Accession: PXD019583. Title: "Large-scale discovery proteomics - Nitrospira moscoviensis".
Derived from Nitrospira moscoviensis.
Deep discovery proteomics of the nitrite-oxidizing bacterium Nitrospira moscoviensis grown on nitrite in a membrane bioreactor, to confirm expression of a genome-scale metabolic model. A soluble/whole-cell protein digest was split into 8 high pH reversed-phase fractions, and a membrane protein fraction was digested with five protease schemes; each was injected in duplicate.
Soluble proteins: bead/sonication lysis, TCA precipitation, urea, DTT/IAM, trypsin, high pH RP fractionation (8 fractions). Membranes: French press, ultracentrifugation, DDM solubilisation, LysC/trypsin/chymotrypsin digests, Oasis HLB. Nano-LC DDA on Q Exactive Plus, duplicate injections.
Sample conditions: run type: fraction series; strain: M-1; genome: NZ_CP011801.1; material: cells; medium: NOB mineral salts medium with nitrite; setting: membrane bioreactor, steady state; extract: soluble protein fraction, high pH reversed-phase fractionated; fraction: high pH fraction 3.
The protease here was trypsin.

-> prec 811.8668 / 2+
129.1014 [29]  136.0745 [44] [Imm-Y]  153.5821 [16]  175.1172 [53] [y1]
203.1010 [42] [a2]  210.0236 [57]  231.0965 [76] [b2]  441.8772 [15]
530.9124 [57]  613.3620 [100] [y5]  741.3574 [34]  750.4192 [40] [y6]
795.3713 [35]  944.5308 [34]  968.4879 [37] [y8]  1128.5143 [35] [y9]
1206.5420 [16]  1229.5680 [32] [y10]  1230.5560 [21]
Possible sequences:
#1 TEYTC[+57.0215]SMHPEIVR	99%
PTMs: carbamidomethylation on C5
Elemental formula: C68H107N19O23S2
Calculated monoisotopic mass: 1621.7229 Da
Mass error: -2.4 ppm
Matched intensity: 59%
Cleavages seen: 7 of 12
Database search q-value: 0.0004
Protein: P-type copper-exporting ATPase (actP, A0A0K2GE73)
Protein's organism: Nitrospira moscoviensis
Neutral mass: 1621.719 Da